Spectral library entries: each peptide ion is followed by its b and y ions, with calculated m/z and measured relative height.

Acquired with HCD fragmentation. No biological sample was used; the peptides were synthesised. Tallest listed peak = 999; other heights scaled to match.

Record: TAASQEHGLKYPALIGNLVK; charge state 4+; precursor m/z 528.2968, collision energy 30
646.698|999 "y18 3+";173.092|784 "b2";462.797|590 "y9 2+";530.330|431 "y5"
643.414|417 "y6";670.377|327 "y19 3+";924.588|321 "y9";623.019|236 "y17 3+"
756.498|235 "y7";147.113|165 "y1";827.535|154 "y8";544.329|139 "y10 2+"
761.959|65 "y14 2+";246.181|63 "y2";790.925|62 "b15 2+";734.383|55 "b14 2+"
693.429|51 "y13 2+";593.796|49 "b11 2+";244.129|46 "b3";826.480|45 "y15 2+"
322.211|44 "y6 2+";677.841|43 "b13 2+";934.025|38 "y17 2+";452.230|32 "b13 3+"
876.457|31 "b17 2+";594.009|30 "y16 3+";473.308|29 "y4";1087.651|28 "y10"
359.265|23 "y3";608.377|20 "y11 2+";655.358|19 "b19 3+";378.753|19 "y7 2+"
489.925|17 "b14 3+";819.436|17 "b16 2+";895.427|15 "b9";459.220|12 "b5"

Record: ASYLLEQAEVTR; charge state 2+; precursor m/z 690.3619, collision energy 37
945.500|999 "y8";832.416|734 "y7";1058.584|337 "y9";703.373|332 "y6"
175.119|256 "y1";575.315|232 "y5";375.235|150 "y3";322.140|150 "b3"
504.278|98 "y4";276.167|91 "y2";159.076|32 "b2"

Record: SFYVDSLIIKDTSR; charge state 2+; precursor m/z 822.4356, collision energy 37
235.108|999 "b2";363.199|783 "y3";1147.632|781 "y10";719.405|643 "y6"
832.489|599 "y7";1032.605|524 "y9";398.171|488 "b3";606.321|415 "y5"
1246.700|343 "y11";478.226|238 "y4";945.573|225 "y8";175.119|205 "y1"
1409.763|142 "y12";262.151|75 "y2";574.320|67 "y10 2+";516.806|52 "y9 2+"
497.239|45 "b4";623.854|42 "y11 2+";416.748|32 "y7 2+";705.385|29 "y12 2+"
699.298|26 "b6";612.266|24 "b5";473.290|19 "y8 2+"

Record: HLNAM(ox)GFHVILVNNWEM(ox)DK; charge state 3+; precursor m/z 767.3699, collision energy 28
462.711|999 "b8 2+";512.245|840 "b9 2+";568.787|603 "b10 2+";625.329|430 "b11 2+"
251.150|411 "b2";952.383|306 "y7";1051.451|300 "y8";1277.620|290 "y10"
1164.535|283 "y9";1025.480|237 "y17 2+";787.356|149 "b7";674.863|146 "b12 2+"
409.175|110 "y3";1082.022|105 "y18 2+";924.414|98 "b8";838.340|87 "y6"
1376.688|78 "y11";724.297|74 "y5";788.906|73 "b14 2+";731.885|71 "b13 2+"
538.218|66 "y4";262.140|60 "y2";147.113|50 "y1";757.377|48 "y12 2+"
946.467|44 "b16 2+";1077.498|40 "b18 2+";640.287|39 "b6";968.458|36 "y16 2+"
1023.483|32 "b9";583.266|28 "b5";365.193|25 "b3";881.946|15 "b15 2+"
1513.747|14 "y12";932.940|14 "y15 2+";1249.651|14 "b11";859.422|13 "y14 2+"
1136.567|12 "b10";436.230|12 "b4"

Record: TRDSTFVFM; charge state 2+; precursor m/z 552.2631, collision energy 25
807.400|999 "b7";297.127|495 "y2";954.468|306 "b8";708.331|222 "b6"
150.058|192 "y1";404.203|53 "b7 2+";477.738|24 "b8 2+";543.264|23 "y4"
561.263|21 "b5";354.669|19 "b6 2+";396.195|18 "y3";460.215|5 "b4"